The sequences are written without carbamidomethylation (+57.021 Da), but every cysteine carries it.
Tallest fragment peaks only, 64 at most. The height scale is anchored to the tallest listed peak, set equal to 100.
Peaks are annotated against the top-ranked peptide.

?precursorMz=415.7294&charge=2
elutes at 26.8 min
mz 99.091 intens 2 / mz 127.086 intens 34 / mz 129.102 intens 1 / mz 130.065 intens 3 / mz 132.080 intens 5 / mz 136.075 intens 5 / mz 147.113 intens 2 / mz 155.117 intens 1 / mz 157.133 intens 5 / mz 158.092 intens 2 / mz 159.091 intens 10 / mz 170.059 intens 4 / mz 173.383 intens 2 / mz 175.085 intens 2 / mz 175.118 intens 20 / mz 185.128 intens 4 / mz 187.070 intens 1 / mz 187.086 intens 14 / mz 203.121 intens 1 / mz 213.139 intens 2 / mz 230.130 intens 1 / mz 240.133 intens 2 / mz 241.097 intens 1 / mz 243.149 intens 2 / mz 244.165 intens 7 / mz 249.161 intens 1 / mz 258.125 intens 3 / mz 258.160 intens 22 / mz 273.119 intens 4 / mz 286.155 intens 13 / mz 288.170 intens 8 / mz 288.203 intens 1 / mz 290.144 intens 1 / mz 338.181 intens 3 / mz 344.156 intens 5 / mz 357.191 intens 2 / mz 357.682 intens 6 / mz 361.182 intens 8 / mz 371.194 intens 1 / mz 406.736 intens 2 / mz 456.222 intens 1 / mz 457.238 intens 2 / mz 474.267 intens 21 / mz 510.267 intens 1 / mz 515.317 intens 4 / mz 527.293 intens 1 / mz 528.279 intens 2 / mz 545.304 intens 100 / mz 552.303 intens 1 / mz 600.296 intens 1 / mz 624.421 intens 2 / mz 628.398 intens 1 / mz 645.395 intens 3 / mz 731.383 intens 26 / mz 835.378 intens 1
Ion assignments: 545.304 is y5 | 731.383 is y6 | 258.160 is a2 | 474.267 is y4 | 175.118 is y1 | 286.155 is b2 | 159.091 is Imm-W | 361.182 is y3 | 357.682 is y6-NH3++ | 344.156 is y3-NH3 | 157.133 is internal AL-CO | 273.119 is y2-NH3 | 185.128 is internal AL | 258.125 is internal WA | 528.279 is y5-NH3 | 158.092 is y1-NH3 | 357.191 is b3 | 457.238 is y4-NH3 | 290.144 is y2 | 527.293 is y5-H2O | 187.070 is internal AD | 230.130 is internal WA-CO | 371.194 is internal ALAD
Matches:
#1 VWALADR (high, 99%)
Modifications: none; Formula: C38H59N11O10; Calculated mass: 829.4446 Da; Precursor error: -0.5 ppm; Intensity explained: 68%; Cleavages seen: 6 of 6; Source protein: Leucine--tRNA ligase (leuS, A0A0D8FV22); Protein's organism: Ferrimicrobium acidiphilum; Observed mass: 829.444 Da

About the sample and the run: The specimen is from Ferrimicrobium acidiphilum DSM 19497. Sample conditions: strain: DSM 19497; material: cells. Digest: trypsin. How were the spectra acquired? On Orbitrap Fusion, using HCD.